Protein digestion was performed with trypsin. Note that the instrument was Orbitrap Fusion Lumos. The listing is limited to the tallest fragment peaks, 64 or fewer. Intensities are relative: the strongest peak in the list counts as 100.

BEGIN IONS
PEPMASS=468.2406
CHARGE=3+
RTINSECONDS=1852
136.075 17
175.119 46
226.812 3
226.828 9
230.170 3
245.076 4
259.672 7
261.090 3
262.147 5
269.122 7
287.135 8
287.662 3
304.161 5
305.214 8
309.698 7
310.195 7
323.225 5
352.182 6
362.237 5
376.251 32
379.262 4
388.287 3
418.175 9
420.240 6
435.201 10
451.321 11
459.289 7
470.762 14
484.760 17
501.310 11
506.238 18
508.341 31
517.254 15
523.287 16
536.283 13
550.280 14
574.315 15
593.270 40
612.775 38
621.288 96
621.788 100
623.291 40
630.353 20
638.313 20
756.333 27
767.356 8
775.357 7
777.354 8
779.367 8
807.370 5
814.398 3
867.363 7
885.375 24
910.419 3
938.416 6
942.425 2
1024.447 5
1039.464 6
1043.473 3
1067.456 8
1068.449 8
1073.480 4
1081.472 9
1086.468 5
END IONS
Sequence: (tmtpro)-GREYSAMER
How sure: secure, 99%
Runners-up: nothing close
Modifications: a TMTpro tag on the N-terminus
Molecular formula: C52[13C]7H96N16[15N]2O19S
Precursor error: +0.3 ppm
Bonds covered: 8 of 8
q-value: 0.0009
Precursor neutral mass: 1401.700 Da
Peak identities: Imm-Y at 136.075 | y1 at 175.119 | b2++ at 259.672 | y2-NH3 at 287.135 | y2 at 304.161 | tag ion at 305.214 | b1 at 362.237 | y3-NH3 at 418.175 | y3 at 435.201 | b6++ at 484.760 | b2-NH3 at 501.310 | y4 at 506.238 | b7++ at 550.280 | y5 at 593.270 | b3-NH3 at 630.353 | y6 at 756.333 | y7-H2O at 867.363 | y7 at 885.375 | y8-NH3 at 1024.447